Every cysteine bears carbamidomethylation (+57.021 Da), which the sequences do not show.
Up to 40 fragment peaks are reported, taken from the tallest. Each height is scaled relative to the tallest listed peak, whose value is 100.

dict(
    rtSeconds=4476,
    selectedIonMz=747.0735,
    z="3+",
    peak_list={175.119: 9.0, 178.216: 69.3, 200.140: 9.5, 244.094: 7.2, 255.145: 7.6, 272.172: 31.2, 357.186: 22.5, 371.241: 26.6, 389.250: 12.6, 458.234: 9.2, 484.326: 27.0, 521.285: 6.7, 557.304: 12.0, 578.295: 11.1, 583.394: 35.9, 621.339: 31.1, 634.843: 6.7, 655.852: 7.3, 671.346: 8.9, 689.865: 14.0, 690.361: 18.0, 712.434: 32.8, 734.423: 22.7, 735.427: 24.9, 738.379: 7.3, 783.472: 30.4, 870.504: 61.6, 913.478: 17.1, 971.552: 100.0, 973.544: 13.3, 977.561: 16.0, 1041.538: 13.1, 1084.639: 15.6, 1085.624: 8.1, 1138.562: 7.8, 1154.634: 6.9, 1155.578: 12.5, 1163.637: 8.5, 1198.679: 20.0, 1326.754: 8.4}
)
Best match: GGK(gg)TVNELQNLTSAEVIVPR
Est. probability: 0.99
Calculated mass: 2238.1968 Da
Bond coverage: 16 of 19
Source protein: Insulin-like growth factor 2 mRNA-binding protein 2 (IGF2BP2, Q9Y6M1)
Taxon: Homo sapiens
Neutral mass: 2238.199 Da
Marked peaks: 175.119 = y1 | 244.094 = internal NE | 255.145 = y2-NH3 | 272.172 = y2 | 357.186 = b3 | 371.241 = y3 | 458.234 = b4 | 484.326 = y4 | 557.304 = b5 | 578.295 = b10++ | 583.394 = y5 | 634.843 = b11++ | 671.346 = b6 | 712.434 = y6 | 783.472 = y7 | 870.504 = y8 | 913.478 = b8 | 971.552 = y9 | 1041.538 = b9 | 1084.639 = y10 | 1138.562 = b10-NH3 | 1155.578 = b10 | 1198.679 = y11 | 1326.754 = y12

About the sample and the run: The sample comes from Homo sapiens. Experimental condition: strain: HEK293T; material: cells; genotype: mysterin RING finger and ATPase mutant (H4014N/K2426A/K2775A) overexpression; extract: K-ε-GG ubiquitin remnant peptide enrichment. Protease for the digest: trypsin. Acquisition: HCD on Orbitrap Fusion Lumos.